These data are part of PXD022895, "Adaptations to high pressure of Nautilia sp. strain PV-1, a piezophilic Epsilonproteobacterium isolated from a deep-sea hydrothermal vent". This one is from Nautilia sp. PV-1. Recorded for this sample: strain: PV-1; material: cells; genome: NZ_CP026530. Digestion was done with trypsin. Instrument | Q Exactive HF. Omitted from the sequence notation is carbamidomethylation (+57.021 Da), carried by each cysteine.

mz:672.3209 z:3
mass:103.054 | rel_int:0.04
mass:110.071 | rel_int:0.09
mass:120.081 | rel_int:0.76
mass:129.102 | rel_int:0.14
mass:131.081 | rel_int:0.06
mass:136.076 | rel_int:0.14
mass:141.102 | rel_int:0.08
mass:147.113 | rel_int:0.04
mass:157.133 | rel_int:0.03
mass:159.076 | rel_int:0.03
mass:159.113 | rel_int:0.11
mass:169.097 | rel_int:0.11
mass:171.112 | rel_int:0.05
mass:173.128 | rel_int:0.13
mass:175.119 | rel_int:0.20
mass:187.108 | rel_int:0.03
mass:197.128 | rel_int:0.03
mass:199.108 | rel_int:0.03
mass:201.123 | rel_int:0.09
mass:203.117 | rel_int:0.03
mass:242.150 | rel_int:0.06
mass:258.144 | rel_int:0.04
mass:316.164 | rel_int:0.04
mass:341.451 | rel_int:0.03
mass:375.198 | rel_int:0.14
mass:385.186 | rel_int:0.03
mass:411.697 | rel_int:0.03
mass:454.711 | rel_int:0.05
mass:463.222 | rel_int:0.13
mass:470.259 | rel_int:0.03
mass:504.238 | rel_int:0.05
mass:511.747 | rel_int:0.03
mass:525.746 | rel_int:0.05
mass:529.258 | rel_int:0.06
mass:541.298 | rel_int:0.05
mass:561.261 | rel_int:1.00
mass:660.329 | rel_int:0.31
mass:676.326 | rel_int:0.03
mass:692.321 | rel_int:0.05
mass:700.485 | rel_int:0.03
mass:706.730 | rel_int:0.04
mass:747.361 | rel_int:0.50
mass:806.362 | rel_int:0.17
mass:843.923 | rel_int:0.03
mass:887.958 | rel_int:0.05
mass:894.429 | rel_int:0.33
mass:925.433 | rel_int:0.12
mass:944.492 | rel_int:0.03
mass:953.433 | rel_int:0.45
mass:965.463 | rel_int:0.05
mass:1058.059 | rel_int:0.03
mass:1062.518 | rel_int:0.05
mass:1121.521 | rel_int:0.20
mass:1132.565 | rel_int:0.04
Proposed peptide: FMLHYNFPAFSVGEAER, probability 99%
PTMs: none | Intensity explained: 78% | Cleavages seen: 12 of 16 | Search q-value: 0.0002 | Order taken from the database: F1-H4, A15-E16
Peak identities: 110.071 is Imm-H, 120.081 is Imm-F, 136.076 is Imm-Y, 141.102 is internal-PA-CO, 159.113 is internal-SV-CO, 169.097 is internal-PA, 175.119 is y1, 187.108 is internal-SV, 316.164 is internal-FPA, 375.198 is y3, 504.238 is y4, 525.746 is b8²⁺, 529.258 is b4, 561.261 is y5, 660.329 is y6, 692.321 is b5, 747.361 is y7, 806.362 is b6, 894.429 is y8, 925.433 is y16-H2O²⁺, 953.433 is b7, 965.463 is y9, 1062.518 is y10, 1121.521 is b9